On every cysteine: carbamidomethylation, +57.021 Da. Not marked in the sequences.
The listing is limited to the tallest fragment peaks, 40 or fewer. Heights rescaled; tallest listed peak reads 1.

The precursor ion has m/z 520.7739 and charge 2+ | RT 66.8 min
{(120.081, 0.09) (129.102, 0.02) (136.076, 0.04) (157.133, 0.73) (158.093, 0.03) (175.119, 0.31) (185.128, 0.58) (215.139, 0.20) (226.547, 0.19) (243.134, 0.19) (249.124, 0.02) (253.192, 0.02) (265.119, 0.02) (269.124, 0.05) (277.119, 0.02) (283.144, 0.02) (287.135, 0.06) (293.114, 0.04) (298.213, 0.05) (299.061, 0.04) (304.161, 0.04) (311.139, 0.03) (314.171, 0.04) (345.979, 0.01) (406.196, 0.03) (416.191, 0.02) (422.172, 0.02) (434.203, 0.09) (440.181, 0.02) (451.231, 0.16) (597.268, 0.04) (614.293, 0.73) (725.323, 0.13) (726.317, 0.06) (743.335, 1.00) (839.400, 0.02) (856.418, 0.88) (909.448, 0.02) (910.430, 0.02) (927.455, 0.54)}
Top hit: LAIEYFER
Confidence: 0.99
Runners-up: none in contention
Mods: none; Calculated mass: 1039.5338 Da; Cleavages seen: 7 of 7; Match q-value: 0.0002; Source protein: M18 family aminopeptidase (CBS1_02125, A0ABX5QQN0); Protein's organism: Fervidobacterium changbaicum; Neutral mass: 1039.533 Da; Residues whose order the peaks leave open: none
Ion assignments:
m/z 175.119: y_1
m/z 304.161: y_2
m/z 451.231: y_3
m/z 614.293: y_4
m/z 743.335: y_5
m/z 856.418: y_6
m/z 927.455: y_7
m/z 185.128: b_2
m/z 298.213: b_3
m/z 158.093: y_1-NH3
m/z 287.135: y_2-NH3
m/z 434.203: y_3-NH3
m/z 597.268: y_4-NH3
m/z 725.323: y_5-H2O
m/z 839.400: y_6-NH3
m/z 909.448: y_7-H2O
m/z 910.430: y_7-NH3
m/z 157.133: a_2
m/z 215.139: int IE-CO
m/z 243.134: int IE
m/z 249.124: int FE-CO
m/z 265.119: int EY-CO
m/z 277.119: int FE
m/z 283.144: int YF-CO
m/z 293.114: int EY
m/z 311.139: int YF
m/z 314.171: int AIE
m/z 406.196: int IEY
m/z 422.172: int EYF-H2O
m/z 440.181: int EYF
m/z 120.081: imm. F
m/z 136.076: imm. Y

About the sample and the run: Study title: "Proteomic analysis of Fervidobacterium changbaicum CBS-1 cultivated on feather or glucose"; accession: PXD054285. The sample was obtained from Fervidobacterium changbaicum. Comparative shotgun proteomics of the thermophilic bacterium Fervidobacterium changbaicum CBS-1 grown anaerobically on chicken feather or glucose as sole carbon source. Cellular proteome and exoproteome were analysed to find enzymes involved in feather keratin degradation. Experimental condition: strain: CBS-1; genome: CP026721. The peptides come from proteins digested with trypsin. Note that the instrument was Orbitrap Exploris 480.